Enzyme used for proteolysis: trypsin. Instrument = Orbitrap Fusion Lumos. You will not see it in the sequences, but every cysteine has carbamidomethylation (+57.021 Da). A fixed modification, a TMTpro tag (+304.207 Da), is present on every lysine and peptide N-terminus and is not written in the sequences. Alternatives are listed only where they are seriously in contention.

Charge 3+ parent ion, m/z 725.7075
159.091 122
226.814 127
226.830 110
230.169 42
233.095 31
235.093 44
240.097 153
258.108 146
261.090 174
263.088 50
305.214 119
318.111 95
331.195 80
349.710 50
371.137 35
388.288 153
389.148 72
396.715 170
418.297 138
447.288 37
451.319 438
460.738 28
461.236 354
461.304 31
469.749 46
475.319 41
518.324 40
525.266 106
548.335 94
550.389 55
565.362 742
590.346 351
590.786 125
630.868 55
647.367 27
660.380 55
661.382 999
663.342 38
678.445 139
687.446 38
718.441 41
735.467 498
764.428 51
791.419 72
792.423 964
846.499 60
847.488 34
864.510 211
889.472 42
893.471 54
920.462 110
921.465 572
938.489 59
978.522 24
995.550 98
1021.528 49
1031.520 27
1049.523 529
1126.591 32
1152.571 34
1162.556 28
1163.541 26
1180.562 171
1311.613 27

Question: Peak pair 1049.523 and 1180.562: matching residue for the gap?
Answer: The step is 131.039; methionine (M) has residue mass 131.040 and matches it.

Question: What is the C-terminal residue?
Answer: It is lysine (K).

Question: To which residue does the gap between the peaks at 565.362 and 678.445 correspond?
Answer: Gap: 113.083 | Match: leucine or isoleucine (L/I) | Residue mass: 113.084

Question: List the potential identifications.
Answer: IGDAMEQMMEGLNK
Reliability: 99%

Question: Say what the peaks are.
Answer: 451.319 y1; 565.362 y2; 678.445 y3; 735.467 y4; 864.510 y5; 995.550 y6; 1126.591 y7; 418.297 b1; 475.319 b2; 590.346 b3; 661.382 b4; 792.423 b5; 921.465 b6; 1049.523 b7; 1180.562 b8; 1311.613 b9; 548.335 y2-NH3; 718.441 y4-NH3; 846.499 y5-H2O; 847.488 y5-NH3; 978.522 y6-NH3; 1031.520 b7-H2O; 1162.556 b8-H2O; 1163.541 b8-NH3; 764.428 a5; 893.471 a6; 1021.528 a7; 1152.571 a8; 233.095 int ME-CO; 235.093 int MM-CO; 240.097 int EQ-H2O; 258.108 int EQ; 261.090 int ME; 263.088 int MM; 318.111 int DAM; 371.137 int MEQ-H2O; 389.148 int MEQ; 305.214 whole tag
Likely interfering peptide: AAAESGEWVWNMPLTDFHVK, 4+, precursor 724.88. Ions: 447.288 b2; 518.324 b3; 550.389 y2; 647.367 b4; 687.446 y3; 791.419 b6; 920.462 b7